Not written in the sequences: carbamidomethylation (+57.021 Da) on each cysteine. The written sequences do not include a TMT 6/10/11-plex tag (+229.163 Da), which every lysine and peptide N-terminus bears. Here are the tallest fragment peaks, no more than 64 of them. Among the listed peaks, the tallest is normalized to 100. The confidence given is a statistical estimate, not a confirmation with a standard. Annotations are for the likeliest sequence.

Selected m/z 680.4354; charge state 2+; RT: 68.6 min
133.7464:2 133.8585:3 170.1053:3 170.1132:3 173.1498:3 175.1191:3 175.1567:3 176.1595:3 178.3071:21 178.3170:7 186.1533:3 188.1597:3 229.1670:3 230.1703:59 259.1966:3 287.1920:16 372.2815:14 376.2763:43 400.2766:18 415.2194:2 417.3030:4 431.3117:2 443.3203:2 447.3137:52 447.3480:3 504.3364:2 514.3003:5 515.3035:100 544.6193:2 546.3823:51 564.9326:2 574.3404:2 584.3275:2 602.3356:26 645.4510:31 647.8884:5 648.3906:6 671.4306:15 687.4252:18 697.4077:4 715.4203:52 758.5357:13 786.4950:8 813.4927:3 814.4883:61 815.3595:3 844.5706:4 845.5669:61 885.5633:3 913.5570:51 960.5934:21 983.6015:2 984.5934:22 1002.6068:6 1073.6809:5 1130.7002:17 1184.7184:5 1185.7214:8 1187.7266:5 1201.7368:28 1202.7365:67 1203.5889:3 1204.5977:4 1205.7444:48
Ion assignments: 376.2763 y(1) +K; 447.3137 y(2) +A; 546.3823 y(3) +V; 645.4510 y(4) +V; 758.5357 y(5) +L; 845.5669 y(6) +S; 960.5934 y(7) +D; 1073.6809 y(8) +I; 287.1920 b(1) +G; 400.2766 b(2) +I; 515.3035 b(3) +D; 602.3356 b(4) +S; 715.4203 b(5) +L; 814.4883 b(6) +V; 913.5570 b(7) +V; 984.5934 b(8) +A; 584.3275 b(4)-H2O; 697.4077 b(5)-H2O; 259.1966 a(1); 372.2815 a(2); 574.3404 a(4); 687.4252 a(5); 786.4950 a(6); 885.5633 a(7); 671.4306 parent-H2O++; 415.2194 internal-DSLV; 230.1703 intact tag
Proposed sequence: GIDSLVVAK
Match confidence: almost certain, 99%
Next best: none
Chemical formula: C56[13C]8H112N12[15N]2O17
Error: +1.7 ppm
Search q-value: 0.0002
Measured neutral mass: 1358.856 Da
Stretches of unproven order: none

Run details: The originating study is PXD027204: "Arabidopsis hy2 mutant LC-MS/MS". Taxon: Arabidopsis thaliana. Seedlings lysed in urea/SDS buffer, FASP digestion, TMT6 labelling, offline pre-fractionation on Ultimate 3000, nano-LC-MS/MS on Orbitrap Fusion Lumos with EASY-nLC; Proteome Discoverer 2.1 and Scaffold Q+. The sample: strain: Col-4; material: seedlings; genotype: wild type; medium: half-strength Murashige and Skoog, 1% sucrose, agar; fraction: 5. Digested with trypsin. MS2 spectra: HCD, acquired on Orbitrap Fusion Lumos.